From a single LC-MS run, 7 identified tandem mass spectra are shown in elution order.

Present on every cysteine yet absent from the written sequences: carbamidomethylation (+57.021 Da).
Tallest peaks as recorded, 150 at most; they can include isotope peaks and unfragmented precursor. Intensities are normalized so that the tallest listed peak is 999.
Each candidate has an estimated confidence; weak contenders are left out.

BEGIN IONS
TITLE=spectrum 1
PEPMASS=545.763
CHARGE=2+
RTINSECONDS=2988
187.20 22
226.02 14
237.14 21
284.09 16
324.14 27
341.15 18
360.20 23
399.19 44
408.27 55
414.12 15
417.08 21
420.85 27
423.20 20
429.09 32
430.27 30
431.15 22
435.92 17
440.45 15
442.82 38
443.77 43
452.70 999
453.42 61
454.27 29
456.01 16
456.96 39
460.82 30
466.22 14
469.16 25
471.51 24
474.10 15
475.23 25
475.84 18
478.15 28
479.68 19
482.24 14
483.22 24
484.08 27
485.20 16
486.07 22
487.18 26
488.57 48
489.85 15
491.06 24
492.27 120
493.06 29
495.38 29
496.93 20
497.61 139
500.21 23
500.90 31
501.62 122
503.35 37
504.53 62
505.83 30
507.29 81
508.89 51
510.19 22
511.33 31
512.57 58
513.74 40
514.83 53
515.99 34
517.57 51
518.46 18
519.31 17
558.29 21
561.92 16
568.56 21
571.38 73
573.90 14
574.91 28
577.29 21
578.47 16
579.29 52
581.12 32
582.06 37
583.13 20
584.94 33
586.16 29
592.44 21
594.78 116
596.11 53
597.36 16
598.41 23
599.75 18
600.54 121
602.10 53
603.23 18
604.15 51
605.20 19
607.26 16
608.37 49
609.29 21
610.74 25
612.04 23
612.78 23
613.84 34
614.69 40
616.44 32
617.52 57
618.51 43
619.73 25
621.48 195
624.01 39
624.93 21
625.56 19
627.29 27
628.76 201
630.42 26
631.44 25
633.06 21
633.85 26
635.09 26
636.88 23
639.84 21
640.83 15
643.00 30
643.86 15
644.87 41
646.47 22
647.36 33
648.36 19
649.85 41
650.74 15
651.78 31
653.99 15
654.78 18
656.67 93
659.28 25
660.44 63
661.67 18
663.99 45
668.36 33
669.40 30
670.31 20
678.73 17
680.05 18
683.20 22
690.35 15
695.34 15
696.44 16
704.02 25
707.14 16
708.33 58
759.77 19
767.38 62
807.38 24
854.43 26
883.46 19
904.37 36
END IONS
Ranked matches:
  DAPVERVSM(ox)A | 99%
Order not fixed by the main ion series: D1-A2
Ions assigned: 237.14 y2 | 324.14 y3 | 423.20 y4 | 579.29 y5 | 708.33 y6 | 807.38 y7 | 452.70 y8^2 | 668.36 b6 | 767.38 b7 | 854.43 b8 | 501.62 b9^2 | 492.27 b9-18^2

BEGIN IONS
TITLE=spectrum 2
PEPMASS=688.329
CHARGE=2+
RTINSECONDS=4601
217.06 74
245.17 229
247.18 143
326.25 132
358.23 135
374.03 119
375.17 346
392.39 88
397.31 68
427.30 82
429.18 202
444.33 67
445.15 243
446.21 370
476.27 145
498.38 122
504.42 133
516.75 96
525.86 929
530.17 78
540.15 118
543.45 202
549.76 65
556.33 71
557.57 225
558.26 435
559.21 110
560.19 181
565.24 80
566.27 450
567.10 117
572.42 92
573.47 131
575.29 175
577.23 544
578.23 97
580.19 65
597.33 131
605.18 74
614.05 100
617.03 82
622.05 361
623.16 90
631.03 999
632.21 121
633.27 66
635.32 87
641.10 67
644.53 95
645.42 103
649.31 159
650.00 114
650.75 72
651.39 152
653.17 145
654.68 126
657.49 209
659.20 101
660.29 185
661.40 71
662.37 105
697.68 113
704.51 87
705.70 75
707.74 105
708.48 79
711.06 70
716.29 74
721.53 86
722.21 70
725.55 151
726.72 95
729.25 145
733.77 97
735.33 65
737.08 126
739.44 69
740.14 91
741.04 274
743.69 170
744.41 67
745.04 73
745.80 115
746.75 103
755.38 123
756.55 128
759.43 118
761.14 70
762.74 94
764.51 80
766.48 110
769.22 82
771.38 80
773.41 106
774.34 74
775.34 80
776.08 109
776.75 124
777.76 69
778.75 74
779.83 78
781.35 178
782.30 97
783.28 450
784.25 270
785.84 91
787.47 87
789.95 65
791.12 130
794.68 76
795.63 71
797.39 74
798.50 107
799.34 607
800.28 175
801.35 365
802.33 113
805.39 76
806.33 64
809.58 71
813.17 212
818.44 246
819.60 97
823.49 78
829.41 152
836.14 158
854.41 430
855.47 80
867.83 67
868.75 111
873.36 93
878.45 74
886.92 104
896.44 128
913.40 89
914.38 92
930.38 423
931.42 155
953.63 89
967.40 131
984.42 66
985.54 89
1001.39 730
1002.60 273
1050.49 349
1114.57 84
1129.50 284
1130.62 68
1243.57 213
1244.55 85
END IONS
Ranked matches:
  DEEALQIMAKNN | 99%
Order not fixed by the main ion series: Q6-I7
Ions assigned: 247.18 y2 | 375.17 y3 | 446.21 y4 | 577.23 y5 | 818.44 y7 | 566.27 y10^2 | 631.03 y11^2 | 245.17 b2 | 374.03 b3 | 445.15 b4 | 558.26 b5 | 799.34 b7 | 930.38 b8 | 1001.39 b9 | 1129.50 b10 | 1243.57 b11 | 429.18 y4-17 | 560.19 y5-17 | 801.35 y7-17 | 1114.57 y10-17 | 540.15 b5-18 | 781.35 b7-18 | 913.40 b8-17 | 984.42 b9-17 | 217.06 a2 | 530.17 a5 | 771.38 a7 | 578.23 y5 M+1 | 800.28 b7 M+1 | 802.33 y7-17 M+1 | 819.60 y7 M+1 | 1130.62 b10 M+1 | 1244.55 b11 M+1

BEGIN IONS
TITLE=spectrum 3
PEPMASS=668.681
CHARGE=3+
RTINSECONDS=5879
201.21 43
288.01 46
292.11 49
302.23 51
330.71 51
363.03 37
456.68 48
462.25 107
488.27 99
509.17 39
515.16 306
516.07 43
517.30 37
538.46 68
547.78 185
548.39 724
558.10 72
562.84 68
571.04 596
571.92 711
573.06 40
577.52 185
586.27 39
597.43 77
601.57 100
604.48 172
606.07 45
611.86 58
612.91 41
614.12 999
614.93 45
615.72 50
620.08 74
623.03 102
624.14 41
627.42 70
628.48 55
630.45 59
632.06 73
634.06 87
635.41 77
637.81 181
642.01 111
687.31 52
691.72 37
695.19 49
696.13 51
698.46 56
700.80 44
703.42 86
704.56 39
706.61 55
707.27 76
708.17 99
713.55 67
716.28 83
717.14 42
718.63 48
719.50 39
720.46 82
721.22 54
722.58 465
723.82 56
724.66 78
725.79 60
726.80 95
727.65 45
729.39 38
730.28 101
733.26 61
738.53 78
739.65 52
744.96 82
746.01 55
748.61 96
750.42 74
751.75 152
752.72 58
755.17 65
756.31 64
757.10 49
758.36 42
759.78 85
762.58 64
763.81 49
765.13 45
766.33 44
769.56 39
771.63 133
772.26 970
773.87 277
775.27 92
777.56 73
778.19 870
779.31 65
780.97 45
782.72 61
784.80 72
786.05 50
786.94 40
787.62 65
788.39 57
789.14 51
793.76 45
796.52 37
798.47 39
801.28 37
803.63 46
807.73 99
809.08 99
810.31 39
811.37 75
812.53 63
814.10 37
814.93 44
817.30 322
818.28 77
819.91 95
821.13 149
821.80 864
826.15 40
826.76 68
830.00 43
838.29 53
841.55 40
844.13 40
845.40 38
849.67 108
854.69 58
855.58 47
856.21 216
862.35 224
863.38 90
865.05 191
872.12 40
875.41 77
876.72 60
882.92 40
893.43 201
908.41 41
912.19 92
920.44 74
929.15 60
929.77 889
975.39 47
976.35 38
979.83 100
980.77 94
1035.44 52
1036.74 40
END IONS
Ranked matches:
  DDKSKVGEAVLPGFVVSEAG | 99%
Order not fixed by the main ion series: D1-G7, E8-L11, P12-G13, A19-G20
Ions assigned: 462.25 y5 | 708.17 y7 | 862.35 y9 | 730.28 b7 | 571.92 b11^2 | 722.58 b14^2 | 772.26 b15^2 | 821.80 b16^2 | 548.39 b16^3 | 865.05 b17^2 | 929.77 b18^2 | 515.16 b10^2 or b15^3 | 863.38 y9 M+1

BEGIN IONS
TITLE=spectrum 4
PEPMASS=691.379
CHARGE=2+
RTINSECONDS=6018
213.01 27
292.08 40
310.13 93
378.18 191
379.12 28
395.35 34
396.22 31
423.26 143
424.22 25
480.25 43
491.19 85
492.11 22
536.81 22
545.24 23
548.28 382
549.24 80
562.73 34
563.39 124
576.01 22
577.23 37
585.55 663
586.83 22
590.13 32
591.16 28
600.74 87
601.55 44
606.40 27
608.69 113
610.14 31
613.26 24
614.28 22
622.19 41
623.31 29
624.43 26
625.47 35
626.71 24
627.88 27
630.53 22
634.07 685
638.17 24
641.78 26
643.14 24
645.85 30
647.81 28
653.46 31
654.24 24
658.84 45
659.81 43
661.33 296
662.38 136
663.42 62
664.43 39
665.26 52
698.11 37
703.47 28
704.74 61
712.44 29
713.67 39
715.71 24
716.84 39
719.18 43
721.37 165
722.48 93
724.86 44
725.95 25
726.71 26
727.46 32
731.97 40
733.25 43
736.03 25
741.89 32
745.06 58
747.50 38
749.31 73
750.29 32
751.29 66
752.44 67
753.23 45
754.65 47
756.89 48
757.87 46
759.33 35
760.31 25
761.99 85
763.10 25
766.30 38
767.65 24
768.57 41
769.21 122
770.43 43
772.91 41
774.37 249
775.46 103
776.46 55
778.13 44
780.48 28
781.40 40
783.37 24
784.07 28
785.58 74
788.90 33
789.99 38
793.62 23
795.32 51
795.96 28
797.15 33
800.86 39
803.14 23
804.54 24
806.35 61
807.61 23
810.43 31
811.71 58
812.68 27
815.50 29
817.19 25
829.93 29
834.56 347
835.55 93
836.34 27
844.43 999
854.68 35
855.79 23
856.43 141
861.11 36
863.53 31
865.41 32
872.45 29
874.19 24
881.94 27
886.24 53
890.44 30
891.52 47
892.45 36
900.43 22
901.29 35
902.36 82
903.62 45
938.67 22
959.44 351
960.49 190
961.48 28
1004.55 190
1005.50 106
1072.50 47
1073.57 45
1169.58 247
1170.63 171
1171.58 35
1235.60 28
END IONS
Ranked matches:
  DPPLGQIIGICAK | 99%
Order not fixed by the main ion series: C11-A12
Ions assigned: 378.18 y3 | 491.19 y4 | 548.28 y5 | 661.33 y6 | 774.37 y7 | 902.36 y8 | 959.44 y9 | 1169.58 y11 | 585.55 y11^2 | 634.07 y12^2 | 213.01 b2 | 310.13 b3 | 423.26 b4 | 480.25 b5 | 721.37 b7 | 834.56 b8 | 891.52 b9 | 1004.55 b10 | 1235.60 b12 | 292.08 b3-18 | 379.12 y3 M+1 | 424.22 b4 M+1 | 492.11 y4 M+1 | 549.24 y5 M+1 | 662.38 y6 M+1 | 722.48 b7 M+1 | 775.46 y7 M+1 | 835.55 b8 M+1 | 960.49 y9 M+1 | 1005.50 b10 M+1 | 1170.63 y11 M+1

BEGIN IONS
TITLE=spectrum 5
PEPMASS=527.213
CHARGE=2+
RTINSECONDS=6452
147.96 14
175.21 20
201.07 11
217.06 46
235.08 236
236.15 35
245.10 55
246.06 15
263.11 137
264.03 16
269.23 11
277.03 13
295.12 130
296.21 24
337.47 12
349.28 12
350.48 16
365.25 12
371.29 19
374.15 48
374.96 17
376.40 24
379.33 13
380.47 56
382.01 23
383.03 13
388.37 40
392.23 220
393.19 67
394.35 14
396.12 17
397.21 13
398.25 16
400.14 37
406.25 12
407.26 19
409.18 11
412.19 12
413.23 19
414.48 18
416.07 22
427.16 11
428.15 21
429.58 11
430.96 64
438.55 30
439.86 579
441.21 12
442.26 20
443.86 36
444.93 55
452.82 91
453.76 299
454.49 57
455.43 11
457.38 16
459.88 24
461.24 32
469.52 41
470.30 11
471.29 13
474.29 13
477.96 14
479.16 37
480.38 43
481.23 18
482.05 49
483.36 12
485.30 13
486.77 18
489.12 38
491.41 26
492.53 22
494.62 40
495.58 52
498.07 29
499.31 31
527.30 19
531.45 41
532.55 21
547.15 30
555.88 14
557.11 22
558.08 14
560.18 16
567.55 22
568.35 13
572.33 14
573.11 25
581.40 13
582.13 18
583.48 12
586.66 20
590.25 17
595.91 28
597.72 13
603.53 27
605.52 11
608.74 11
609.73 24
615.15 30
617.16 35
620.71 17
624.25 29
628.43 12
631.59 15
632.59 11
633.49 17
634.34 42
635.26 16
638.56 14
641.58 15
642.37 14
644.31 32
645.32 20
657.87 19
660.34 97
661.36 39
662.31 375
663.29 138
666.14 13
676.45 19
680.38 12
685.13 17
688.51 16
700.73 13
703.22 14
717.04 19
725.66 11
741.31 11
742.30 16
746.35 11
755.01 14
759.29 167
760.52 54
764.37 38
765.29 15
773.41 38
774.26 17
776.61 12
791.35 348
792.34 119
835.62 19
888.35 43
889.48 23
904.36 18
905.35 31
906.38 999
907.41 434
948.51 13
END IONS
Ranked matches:
  DFMHMPFE | 99%
Order not fixed by the main ion series: D1-F2, H4-M5
Ions assigned: 295.12 y2 | 392.23 y3 | 660.34 y5 | 791.35 y6 | 263.11 b2 | 662.31 b5 | 759.29 b6 | 906.38 b7 | 453.76 b7^2 | 374.15 y3-18 | 773.41 y6-18 | 245.10 b2-18 | 644.31 b5-18 | 888.35 b7-18 | 235.08 a2 | 374.96 y3-18 M+1 | 393.19 y3 M+1 | 661.36 y5 M+1 | 663.29 b5 M+1 | 774.26 y6-18 M+1 | 792.34 y6 M+1 | 889.48 b7-18 M+1 | 907.41 b7 M+1

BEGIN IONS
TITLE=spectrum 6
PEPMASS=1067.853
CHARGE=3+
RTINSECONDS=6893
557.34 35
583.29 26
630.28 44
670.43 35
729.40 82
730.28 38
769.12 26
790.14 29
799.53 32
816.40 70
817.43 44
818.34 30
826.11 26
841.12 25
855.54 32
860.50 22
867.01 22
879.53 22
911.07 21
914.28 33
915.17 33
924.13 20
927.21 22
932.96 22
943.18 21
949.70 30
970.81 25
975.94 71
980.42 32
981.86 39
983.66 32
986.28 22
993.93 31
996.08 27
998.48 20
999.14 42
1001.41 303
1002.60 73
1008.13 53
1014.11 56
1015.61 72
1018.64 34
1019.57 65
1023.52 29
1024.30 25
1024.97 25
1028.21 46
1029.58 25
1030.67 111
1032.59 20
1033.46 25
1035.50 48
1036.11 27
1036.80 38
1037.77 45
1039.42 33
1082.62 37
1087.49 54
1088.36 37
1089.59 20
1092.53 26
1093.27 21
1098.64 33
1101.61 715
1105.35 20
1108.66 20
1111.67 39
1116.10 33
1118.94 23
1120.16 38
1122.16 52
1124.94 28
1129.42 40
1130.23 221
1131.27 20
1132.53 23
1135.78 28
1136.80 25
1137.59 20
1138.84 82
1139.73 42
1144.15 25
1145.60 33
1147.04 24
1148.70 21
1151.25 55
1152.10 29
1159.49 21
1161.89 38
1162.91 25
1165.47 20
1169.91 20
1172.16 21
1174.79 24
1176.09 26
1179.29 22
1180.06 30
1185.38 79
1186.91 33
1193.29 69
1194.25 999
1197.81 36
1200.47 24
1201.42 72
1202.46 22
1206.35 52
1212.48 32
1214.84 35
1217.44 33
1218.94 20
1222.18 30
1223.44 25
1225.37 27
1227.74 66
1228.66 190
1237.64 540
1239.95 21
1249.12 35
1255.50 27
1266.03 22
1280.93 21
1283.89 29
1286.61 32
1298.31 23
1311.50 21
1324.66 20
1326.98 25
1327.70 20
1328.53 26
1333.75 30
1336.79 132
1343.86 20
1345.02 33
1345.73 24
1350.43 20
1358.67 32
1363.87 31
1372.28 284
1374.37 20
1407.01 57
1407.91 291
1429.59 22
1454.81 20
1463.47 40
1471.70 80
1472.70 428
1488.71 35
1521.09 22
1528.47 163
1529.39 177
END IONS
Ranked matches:
  DRDQDGNITSNELGVVMRSLGQSPTAAELQ | 90%
Order not fixed by the main ion series: D1-D5, G6-V16, M17-L20, G21-Q22, P24-L29
Ions assigned: 729.40 y7 | 816.40 y8 | 1001.41 y10 | 1488.71 y14 | 630.28 b5 | 1528.47 b29^2 | 730.28 y7 M+1 | 817.43 y8 M+1 | 1002.60 y10 M+1

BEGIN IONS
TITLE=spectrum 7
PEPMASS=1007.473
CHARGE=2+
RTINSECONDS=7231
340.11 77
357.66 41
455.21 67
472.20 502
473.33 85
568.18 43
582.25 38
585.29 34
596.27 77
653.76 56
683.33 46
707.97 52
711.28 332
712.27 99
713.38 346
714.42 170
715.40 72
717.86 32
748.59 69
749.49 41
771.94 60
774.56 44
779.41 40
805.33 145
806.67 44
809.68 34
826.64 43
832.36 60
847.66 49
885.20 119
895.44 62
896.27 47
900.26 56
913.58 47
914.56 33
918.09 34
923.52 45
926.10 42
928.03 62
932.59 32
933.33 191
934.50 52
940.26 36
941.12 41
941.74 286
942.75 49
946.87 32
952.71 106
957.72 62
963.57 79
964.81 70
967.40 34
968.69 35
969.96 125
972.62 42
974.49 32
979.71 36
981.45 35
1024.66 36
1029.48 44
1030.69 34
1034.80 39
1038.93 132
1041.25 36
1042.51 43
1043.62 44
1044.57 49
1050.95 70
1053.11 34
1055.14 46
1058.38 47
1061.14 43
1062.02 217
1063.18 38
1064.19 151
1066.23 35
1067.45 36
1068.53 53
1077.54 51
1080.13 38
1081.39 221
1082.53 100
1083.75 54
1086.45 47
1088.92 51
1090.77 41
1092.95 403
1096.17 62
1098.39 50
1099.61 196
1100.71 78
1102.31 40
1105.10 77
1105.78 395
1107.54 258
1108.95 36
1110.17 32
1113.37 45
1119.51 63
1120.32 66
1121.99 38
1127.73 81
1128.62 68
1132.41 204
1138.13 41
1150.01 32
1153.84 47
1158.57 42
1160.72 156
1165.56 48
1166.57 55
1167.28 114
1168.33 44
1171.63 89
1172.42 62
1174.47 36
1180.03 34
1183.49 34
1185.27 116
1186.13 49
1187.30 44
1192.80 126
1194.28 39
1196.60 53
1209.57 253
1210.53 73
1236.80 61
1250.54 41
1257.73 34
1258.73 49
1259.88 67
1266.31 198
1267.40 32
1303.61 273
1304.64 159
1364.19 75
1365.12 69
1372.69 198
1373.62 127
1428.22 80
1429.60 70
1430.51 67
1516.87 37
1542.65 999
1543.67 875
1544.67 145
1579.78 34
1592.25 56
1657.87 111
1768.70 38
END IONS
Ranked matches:
  DYRFEPSWQYGLPELN | 99%
Order not fixed by the main ion series: D1-R3, P6-S7, P13-E14, L15-N16
Ions assigned: 472.20 y4 | 585.29 y5 | 805.33 y7 | 933.33 y8 | 1119.51 y9 | 1303.61 y11 | 1579.78 y13 | 582.25 b4 | 711.28 b5 | 895.44 b7 | 1081.39 b8 | 1209.57 b9 | 1372.69 b10 | 1429.60 b11 | 1542.65 b12 | 1768.70 b14 | 455.21 y4-17 | 683.33 a5 | 473.33 y4 M+1 | 712.27 b5 M+1 | 934.50 y8 M+1 | 1082.53 b8 M+1 | 1210.53 b9 M+1 | 1304.64 y11 M+1 | 1373.62 b10 M+1 | 1430.51 b11 M+1 | 1543.67 b12 M+1

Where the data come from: The sample analysed here came from Schizosaccharomyces pombe OY26. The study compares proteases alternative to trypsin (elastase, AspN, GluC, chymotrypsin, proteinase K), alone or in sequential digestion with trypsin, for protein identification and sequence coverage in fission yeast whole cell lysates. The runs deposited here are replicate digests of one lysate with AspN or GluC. Recorded for this sample: strain: oy26; material: whole cell lysate; extract: in-gel digest with AspN. Protease for the digest: Asp-N. Mass spectrometer: LTQ Orbitrap Elite. Fragmentation method: CID. Fragment tolerance: 0.5 m/z.